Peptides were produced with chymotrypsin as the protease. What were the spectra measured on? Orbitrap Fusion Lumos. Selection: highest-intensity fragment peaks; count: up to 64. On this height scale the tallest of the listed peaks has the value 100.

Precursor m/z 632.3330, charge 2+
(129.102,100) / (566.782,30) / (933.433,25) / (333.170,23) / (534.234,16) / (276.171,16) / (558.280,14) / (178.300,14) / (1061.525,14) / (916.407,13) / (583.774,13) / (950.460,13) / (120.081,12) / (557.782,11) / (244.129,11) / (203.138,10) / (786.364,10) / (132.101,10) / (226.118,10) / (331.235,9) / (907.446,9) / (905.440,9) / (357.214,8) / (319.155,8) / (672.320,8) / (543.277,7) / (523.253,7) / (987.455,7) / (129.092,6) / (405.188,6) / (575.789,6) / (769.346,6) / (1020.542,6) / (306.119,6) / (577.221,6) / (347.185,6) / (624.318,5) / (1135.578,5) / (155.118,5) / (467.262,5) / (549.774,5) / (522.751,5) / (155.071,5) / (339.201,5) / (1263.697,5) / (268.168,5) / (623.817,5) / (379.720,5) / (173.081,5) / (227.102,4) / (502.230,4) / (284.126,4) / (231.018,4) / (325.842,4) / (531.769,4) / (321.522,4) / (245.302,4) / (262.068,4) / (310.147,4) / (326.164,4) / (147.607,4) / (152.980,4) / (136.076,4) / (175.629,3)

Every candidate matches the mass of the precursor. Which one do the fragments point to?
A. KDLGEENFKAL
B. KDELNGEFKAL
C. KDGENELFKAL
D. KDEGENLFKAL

(A)
Matched b and y ions: 14 for A, 10 for B, 10 for C and 10 for D.

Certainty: confident
Interpreted peaks: y(1) = 132.101 | y(2) = 203.138 | y(3) = 331.235 | y(8) = 907.446 | y(9) = 1020.542 | y(10) = 1135.578 | b(2) = 244.129 | b(3) = 357.214 | b(5) = 543.277 | b(6) = 672.320 | b(7) = 786.364 | b(8) = 933.433 | b(9) = 1061.525 | b(10)(2+) = 566.782 | b(2)-H2O = 226.118 | b(2)-NH3 = 227.102 | b(3)-H2O = 339.201 | b(7)-NH3 = 769.346 | b(8)-NH3 = 916.407 | b(9)-NH3(2+) = 522.751 | b(10)-H2O(2+) = 557.782 | b(10)-NH3(2+) = 558.280 | a(8) = 905.440 | precursor-NH3(2+) = 623.817 | FK internal = 276.171 | Imm-F = 120.081 | precursor-NH3(2+) 13C = 624.318